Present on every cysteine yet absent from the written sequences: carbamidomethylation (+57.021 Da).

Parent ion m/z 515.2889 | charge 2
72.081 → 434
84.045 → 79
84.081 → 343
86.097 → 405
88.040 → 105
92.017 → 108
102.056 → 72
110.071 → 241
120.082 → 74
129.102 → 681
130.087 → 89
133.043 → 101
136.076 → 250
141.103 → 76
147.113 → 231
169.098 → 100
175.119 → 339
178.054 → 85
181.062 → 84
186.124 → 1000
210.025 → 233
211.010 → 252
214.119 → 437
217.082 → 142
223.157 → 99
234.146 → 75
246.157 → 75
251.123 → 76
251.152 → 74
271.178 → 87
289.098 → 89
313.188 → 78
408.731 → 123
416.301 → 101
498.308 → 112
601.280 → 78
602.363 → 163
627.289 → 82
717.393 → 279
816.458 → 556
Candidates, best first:
- NVVDADKLR, probability 99%
Modifications: none
Calculated mass: 1028.5615 Da
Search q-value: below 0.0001
Protein's organism: Arabidopsis thaliana
Neutral mass: 1028.563 Da
Order not shown by the fragments: N1-V2, A5-D6, K7-L8
Assigned peaks:
ion	m/z
imm V	72.081
imm K-NH3	84.081
imm L/I	86.097
imm D	88.040
y1	175.119
a2	186.124
b2	214.119
y2-NH3	271.178
b3	313.188
y7++	408.731
y3	416.301
y5	602.363
y6	717.393
y7	816.458

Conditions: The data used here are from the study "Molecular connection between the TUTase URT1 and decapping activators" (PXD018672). The sample under study is from Arabidopsis thaliana. Arabidopsis plants expressing tagged URT1 or a mutant form (m1URT1) were used for immunoprecipitation with formaldehyde crosslinking, followed by LC-MS/MS to find URT1 interacting proteins. Tagged-URT1 pull-downs were compared with control pull-downs from Col-0 or GFP-only plants. The enzyme used for digestion was trypsin.